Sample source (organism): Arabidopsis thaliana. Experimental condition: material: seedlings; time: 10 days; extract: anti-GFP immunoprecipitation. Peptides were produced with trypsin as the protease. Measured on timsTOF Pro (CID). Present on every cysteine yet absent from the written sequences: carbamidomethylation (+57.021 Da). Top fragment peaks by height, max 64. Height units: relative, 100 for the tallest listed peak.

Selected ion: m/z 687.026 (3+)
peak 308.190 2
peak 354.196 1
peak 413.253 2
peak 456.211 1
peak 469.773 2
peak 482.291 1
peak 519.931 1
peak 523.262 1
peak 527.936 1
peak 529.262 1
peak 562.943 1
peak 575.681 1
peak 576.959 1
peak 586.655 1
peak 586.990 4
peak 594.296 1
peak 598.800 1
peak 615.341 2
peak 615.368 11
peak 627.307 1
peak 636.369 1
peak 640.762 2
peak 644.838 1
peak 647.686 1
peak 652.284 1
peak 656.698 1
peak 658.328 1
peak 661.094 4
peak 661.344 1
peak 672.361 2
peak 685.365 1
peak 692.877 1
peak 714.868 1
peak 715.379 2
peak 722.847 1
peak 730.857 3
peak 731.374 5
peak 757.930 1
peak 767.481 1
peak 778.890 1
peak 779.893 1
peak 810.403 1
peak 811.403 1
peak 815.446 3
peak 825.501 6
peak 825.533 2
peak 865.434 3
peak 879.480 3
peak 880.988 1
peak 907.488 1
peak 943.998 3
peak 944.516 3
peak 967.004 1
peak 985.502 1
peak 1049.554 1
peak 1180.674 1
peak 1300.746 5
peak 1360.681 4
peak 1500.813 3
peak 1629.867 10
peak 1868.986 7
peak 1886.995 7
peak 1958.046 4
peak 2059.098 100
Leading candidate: TAEKEAEERLELSNQLAK (90%)
Chemical formula: C86H147N25O33 | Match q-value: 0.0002 | Neutral mass: 2058.056 Da | Stretches of unproven order: E8-K18
Annotation:
peak 308.190 2 (n/a)
peak 354.196 1 (n/a)
peak 413.253 2 (n/a)
peak 456.211 1 (n/a)
peak 469.773 2 (n/a)
peak 482.291 1 (n/a)
peak 519.931 1 (n/a)
peak 523.262 1 (n/a)
peak 527.936 1 (n/a)
peak 529.262 1 (n/a)
peak 562.943 1 (n/a)
peak 575.681 1 (n/a)
peak 576.959 1 (n/a)
peak 586.655 1 (y15(3+))
peak 586.990 4 (n/a)
peak 594.296 1 (n/a)
peak 598.800 1 (n/a)
peak 615.341 2 (n/a)
peak 615.368 11 (n/a)
peak 627.307 1 (n/a)
peak 636.369 1 (n/a)
peak 640.762 2 (n/a)
peak 644.838 1 (n/a)
peak 647.686 1 (n/a)
peak 652.284 1 (n/a)
peak 656.698 1 (n/a)
peak 658.328 1 (n/a)
peak 661.094 4 (n/a)
peak 661.344 1 (n/a)
peak 672.361 2 (n/a)
peak 685.365 1 (n/a)
peak 692.877 1 (n/a)
peak 714.868 1 (n/a)
peak 715.379 2 (y12(2+))
peak 722.847 1 (n/a)
peak 730.857 3 (n/a)
peak 731.374 5 (n/a)
peak 757.930 1 (n/a)
peak 767.481 1 (n/a)
peak 778.890 1 (n/a)
peak 779.893 1 (n/a)
peak 810.403 1 (n/a)
peak 811.403 1 (n/a)
peak 815.446 3 (y14(2+))
peak 825.501 6 (n/a)
peak 825.533 2 (n/a)
peak 865.434 3 (n/a)
peak 879.480 3 (y15(2+))
peak 880.988 1 (n/a)
peak 907.488 1 (n/a)
peak 943.998 3 (y16(2+))
peak 944.516 3 (n/a)
peak 967.004 1 (n/a)
peak 985.502 1 (n/a)
peak 1049.554 1 (n/a)
peak 1180.674 1 (n/a)
peak 1300.746 5 (y11)
peak 1360.681 4 (n/a)
peak 1500.813 3 (y13)
peak 1629.867 10 (y14)
peak 1868.986 7 (y16-H2O)
peak 1886.995 7 (y16)
peak 1958.046 4 (y17)
peak 2059.098 100 (n/a)